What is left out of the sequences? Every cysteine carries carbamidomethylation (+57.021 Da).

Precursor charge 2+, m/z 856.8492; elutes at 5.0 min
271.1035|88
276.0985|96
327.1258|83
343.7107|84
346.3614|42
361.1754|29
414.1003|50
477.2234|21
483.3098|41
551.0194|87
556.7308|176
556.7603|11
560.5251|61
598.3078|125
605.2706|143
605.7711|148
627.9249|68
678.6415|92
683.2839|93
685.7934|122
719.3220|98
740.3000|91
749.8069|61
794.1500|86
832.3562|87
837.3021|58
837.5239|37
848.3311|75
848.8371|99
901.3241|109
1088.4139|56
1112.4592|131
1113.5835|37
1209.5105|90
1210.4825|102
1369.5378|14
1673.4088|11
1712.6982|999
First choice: TNQCPPPCCPPKPC
Estimated probability: 90%
Runners-up: none found
Mods: only the fixed ones
Calculated monoisotopic mass: 1711.6939 Da
Precursor error: -5.9 ppm
Matched intensity: 22%
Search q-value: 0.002
Protein: Sperm mitochondrial-associated cysteine-rich protein (Smcp, P15265)
Protein positions: 7-20
Precursor neutral mass: 1711.684 Da
Annotated peaks:
276.0985,y2
327.1258,b3-NH3
556.7308,y9++
848.3311,precursor-NH3++
848.8371,precursor-NH3++ M+1
901.3241,y7-NH3
1112.4592,y9
1209.5105,y10
1369.5378,y11

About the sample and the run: Taxon: Mus musculus. Sample details: method: nanoLC-MS/MS, timsTOF Pro. Enzymatic digestion was performed using trypsin.